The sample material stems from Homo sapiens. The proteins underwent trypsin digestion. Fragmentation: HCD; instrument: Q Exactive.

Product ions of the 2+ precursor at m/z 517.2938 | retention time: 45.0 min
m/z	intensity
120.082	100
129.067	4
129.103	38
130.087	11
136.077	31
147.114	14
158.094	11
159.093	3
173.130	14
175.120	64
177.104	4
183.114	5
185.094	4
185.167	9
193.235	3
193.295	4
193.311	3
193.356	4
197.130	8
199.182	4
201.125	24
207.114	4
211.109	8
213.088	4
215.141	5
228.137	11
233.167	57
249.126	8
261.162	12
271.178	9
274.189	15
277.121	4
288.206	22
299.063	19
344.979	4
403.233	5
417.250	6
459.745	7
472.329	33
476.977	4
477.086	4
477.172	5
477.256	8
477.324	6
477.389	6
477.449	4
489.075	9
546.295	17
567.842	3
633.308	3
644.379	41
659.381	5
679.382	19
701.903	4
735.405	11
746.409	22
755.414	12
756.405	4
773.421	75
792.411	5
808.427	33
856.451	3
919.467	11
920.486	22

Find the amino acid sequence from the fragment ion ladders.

The precursor is at m/z 517.2938, its charge is 2+, and its neutral mass is 1032.573 Da.

y ions, from the C-terminus, starting at water plus a proton (19.018):
y1 147.114: +128.096 = K
y3 417.250: +270.136 = possibly N + R (order not shown)
y4 546.295: +129.045 = E
y5 659.381: +113.086 = L/I
y6 746.409: +87.028 = S
y8 920.486: +174.077 = maybe S + S
MH+ - last y ion: 113.09 = L/I

For the b series, read from the N-terminus and start from a proton (1.007):
b2 201.125: +200.118 = possibly L/I + S, or T + V (order not shown)
b 773.421: +572.296 = residues left unassigned
Last b ion to MH+ minus water: 242.15 = possibly K + N (order not shown)

From b 201.125, y 920.486 and the neutral mass: 87.02 = S
From b 201.125, y 746.409 and the neutral mass: 87.05 = S
From b 773.421, y 417.250 and the neutral mass: 156.08 = R
From b 773.421, y 147.114 and the neutral mass: 114.05 = N

The matched sequence, LSSSLERNK, has a theoretical mass of 1032.556 Da. The mass differences alone cannot distinguish L from I.

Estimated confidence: firm, 99%
Peaks accounted for:
* 147.114 = y(1)
* 417.250 = y(3)
* 546.295 = y(4)
* 659.381 = y(5)
* 746.409 = y(6)
* 920.486 = y(8)
* 201.125 = b(2)
* 773.421 = b(7)
* 129.103 = y(1)-18
* 130.087 = y(1)-17
* 183.114 = b(2)-18
* 755.414 = b(7)-18
* 173.130 = a(2)